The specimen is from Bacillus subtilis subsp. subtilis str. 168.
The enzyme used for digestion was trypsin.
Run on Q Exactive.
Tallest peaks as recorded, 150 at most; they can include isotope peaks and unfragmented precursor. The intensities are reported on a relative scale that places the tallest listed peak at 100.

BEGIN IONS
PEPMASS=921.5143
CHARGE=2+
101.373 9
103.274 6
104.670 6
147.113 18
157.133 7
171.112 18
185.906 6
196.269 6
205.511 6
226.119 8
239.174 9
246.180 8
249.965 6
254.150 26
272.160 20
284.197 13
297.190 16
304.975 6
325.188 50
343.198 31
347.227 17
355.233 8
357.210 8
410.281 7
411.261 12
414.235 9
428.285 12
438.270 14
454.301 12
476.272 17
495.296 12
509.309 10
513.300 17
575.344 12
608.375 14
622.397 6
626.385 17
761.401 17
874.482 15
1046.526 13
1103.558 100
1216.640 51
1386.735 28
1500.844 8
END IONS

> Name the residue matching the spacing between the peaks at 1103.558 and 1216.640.
Between the peaks lies a gap of 113.082, matching leucine or isoleucine (L/I), for which the residue mass is 113.084.

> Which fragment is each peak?
147.11 (y1); 246.18 (y2); 347.23 (y3); 476.27 (y4); 575.34 (y5); 761.40 (y7); 874.48 (y8); 1046.53 (y10); 1103.56 (y11); 1216.64 (y12); 1386.74 (y14); 171.11 (b2); 272.16 (b3); 343.20 (b4); 513.30 (b6); 626.39 (b7); 254.15 (b3-H2O); 325.19 (b4-H2O); 438.27 (b5-H2O); 495.30 (b6-H2O); 608.38 (b7-H2O); 284.20 (int. IGL); 355.23 (int. AIGL); 357.21 (int. ATAI)

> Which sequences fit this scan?
  VATAIGLLGGDIGEVETVK [secure, 99%]

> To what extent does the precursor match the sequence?
The error is -0.3 ppm relative to the theoretical m/z of 921.5146.